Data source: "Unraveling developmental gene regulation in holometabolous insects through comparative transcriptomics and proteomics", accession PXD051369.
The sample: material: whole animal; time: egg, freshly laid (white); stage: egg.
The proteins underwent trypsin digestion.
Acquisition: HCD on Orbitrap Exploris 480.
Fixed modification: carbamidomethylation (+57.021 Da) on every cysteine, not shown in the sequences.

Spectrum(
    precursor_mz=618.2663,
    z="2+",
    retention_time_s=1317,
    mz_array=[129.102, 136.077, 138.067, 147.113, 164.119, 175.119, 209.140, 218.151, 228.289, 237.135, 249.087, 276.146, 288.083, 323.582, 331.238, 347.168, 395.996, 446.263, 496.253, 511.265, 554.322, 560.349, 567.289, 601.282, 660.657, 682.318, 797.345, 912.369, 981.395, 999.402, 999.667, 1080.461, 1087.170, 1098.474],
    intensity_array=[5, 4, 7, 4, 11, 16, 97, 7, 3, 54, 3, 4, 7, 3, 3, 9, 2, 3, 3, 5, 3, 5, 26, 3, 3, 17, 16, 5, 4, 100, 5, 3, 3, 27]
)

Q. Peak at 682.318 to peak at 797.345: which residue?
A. A gap of 115.027 fits aspartate (D), residue mass 115.027.

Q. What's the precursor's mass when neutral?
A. Taking the proton mass 1.00728 off the m/z and then multiplying by 2 gives 1234.518 Da.

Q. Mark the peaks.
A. 175.119 = y1 | 496.253 = y4 | 567.289 = y5 | 682.318 = y6 | 797.345 = y7 | 912.369 = y8 | 999.402 = y9 | 1098.474 = y10 | 237.135 = b2 | 981.395 = y9-H2O | 1080.461 = y10-H2O | 209.140 = a2 | 136.077 = immonium Y

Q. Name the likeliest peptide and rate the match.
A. HVSDDDAGTYR
Posterior probability: 99%

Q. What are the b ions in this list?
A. b2.

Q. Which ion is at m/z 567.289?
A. Peak m/z 567.289 -> y5: the last 5 residues (AGTYR), charge 1+.

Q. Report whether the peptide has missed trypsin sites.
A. Zero.

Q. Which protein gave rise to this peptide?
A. Ig-like domain-containing protein (A0A8R2LZ63), residues 99 to 109.